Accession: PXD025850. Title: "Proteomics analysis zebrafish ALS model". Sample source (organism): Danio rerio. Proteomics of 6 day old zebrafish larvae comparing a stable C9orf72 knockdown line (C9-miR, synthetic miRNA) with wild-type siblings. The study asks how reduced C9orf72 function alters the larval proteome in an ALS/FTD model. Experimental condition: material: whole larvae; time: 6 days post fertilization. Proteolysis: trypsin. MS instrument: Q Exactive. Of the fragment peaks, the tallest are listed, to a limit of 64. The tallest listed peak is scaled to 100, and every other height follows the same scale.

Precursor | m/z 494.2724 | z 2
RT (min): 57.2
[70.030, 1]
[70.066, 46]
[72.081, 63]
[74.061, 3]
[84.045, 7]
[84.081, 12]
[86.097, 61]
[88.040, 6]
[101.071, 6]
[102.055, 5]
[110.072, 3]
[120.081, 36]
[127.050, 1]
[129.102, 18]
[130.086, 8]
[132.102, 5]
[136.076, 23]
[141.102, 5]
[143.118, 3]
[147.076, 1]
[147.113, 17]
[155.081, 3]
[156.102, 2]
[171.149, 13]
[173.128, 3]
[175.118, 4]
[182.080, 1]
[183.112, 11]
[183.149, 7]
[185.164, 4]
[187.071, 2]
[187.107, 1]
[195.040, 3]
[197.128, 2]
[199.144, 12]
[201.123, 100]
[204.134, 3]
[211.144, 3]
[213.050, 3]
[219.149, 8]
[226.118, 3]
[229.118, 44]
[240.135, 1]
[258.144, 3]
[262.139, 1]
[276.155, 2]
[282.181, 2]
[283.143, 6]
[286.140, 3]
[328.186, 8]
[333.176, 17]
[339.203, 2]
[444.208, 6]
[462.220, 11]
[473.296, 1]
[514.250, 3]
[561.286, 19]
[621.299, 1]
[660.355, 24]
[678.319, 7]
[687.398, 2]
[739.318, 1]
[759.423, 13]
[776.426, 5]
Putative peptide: DLVVVEGEK
Posterior probability: 50%
Competing matches: DIVVVEGEK [50%]
Precursor neutral mass: 986.530 Da
Matched peaks for the leading candidate: 201.123 a(2) | 72.081 imm(V) | 86.097 imm(L/I) | 229.118 b(2) | 660.355 y(6) | 561.286 y(5) | 129.102 y(1)-H2O | 147.113 y(1) | 333.176 y(3) | 759.423 y(7) | 171.149 VV-CO internal | 199.144 VV internal | 84.081 imm(K-NH3) | 462.220 y(4) | 130.086 y(1)-NH3 | 328.186 b(3) | 84.045 imm(E-H2O) | 88.040 a(1) | 444.208 y(4)-H2O | 102.055 imm(E) | 258.144 y(2)-H2O | 286.140 VEG internal | 187.071 EG internal | 276.155 y(2)